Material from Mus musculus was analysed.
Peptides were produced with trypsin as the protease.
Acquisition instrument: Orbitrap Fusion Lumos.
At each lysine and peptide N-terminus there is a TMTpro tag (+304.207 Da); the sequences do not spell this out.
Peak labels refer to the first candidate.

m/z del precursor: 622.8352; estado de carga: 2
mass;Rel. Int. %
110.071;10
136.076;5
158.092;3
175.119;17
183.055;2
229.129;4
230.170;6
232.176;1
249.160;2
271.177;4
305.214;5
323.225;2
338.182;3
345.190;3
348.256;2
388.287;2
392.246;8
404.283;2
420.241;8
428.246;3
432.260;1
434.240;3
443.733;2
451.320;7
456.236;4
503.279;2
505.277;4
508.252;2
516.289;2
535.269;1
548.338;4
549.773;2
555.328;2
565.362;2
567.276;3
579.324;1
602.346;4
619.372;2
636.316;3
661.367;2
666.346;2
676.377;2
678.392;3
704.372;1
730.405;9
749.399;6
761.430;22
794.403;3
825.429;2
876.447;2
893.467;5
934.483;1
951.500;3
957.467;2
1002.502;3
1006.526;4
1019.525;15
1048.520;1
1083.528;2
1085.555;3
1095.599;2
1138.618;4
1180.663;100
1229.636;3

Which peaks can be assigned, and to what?
y1 +R 175.119
y4 +QYL 579.324
y5 +V 678.392
y6 +M[Oxidation] 825.429
b1 +D 420.241
b2 +M[Oxidation] 567.276
b3 +V 666.346
b4 +Q 794.403
b5 +Y 957.467
y1-NH3 158.092
y2-NH3 271.177
y3-NH3 434.240
y5-NH3 661.367
y6-CH4SO 761.430
b2-CH4SO 503.279
b3-CH4SO 602.346
b4-CH4SO 730.405
b5-CH4SO 893.467
a1 392.246
immonium Y 136.076
intact tag 305.214

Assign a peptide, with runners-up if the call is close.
{"DM[Oxidation]VQYLR": "99%"}

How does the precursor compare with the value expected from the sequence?
m/z calculated: 622.8351. Resulting error: +0.2 ppm.

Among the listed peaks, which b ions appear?
b1, b2, b3, b4 and b5.

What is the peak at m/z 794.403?
The peak at m/z 794.403 is assigned to b4, which represents the first 4 residues (DMVQ), charge 1+.